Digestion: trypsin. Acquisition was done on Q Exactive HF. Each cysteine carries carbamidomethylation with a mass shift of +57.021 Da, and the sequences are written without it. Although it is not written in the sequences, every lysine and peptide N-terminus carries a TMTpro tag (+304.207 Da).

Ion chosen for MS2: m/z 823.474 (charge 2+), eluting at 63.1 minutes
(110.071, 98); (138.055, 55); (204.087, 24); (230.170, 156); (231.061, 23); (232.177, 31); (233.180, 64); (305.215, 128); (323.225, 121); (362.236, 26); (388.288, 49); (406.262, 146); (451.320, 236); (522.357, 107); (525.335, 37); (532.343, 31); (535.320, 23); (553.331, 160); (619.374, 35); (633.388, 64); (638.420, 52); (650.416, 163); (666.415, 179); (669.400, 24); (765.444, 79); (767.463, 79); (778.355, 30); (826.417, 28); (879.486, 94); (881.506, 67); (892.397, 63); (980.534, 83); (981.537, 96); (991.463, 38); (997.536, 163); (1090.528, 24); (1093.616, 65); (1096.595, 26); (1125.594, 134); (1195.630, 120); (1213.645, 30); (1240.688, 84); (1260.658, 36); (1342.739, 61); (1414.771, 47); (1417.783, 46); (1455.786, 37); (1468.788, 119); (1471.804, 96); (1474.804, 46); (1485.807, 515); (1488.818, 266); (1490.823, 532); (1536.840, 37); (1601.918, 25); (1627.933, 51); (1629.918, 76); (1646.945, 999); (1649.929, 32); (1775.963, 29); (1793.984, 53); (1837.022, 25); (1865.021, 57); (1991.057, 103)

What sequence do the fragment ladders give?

For the precursor at m/z 823.474 in charge state 2+, the neutral mass is 1644.933 Da.

y series from the C-terminal end, starting value H2O + H+ (19.018):
y1 451.320: +432.302 = K(+304.21)
y2 522.357: +71.037 = A
y3 650.416: +128.059 = Q
y4 765.444: +115.028 = D
y5 879.486: +114.042 = N
y6 980.534: +101.048 = T
y7 1093.616: +113.082 = L/I
y8 1240.688: +147.072 = F
Step from the last y ion to MH+: 405.25 = T with the terminal +304.21

In the b series, reading runs from the N-terminus and begins at a proton (1.007):
b1 406.262: +405.255 = T with the terminal +304.21
b2 553.331: +147.069 = F
b3 666.415: +113.084 = L/I
b4 767.463: +101.048 = T
b5 881.506: +114.043 = N
b 1195.630: +314.124 = possibly Q + W
From the last b ion to the whole peptide (MH+ - H2O): 432.30 = K(+304.21)

The matched sequence, TFLTNDQAK, has a theoretical mass of 1644.933 Da. The masses do not tell L from I, so that choice is not read from the ladders.

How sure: very strong, 99%
Annotated peaks:
451.320	y1
522.357	y2
650.416	y3
765.444	y4
879.486	y5
980.534	y6
1093.616	y7
1240.688	y8
406.262	b1
553.331	b2
666.415	b3
767.463	b4
881.506	b5
1195.630	b8
633.388	y3-NH3
535.320	b2-H2O
525.335	a2
638.420	a3
305.215	whole tag
981.537	y6 13C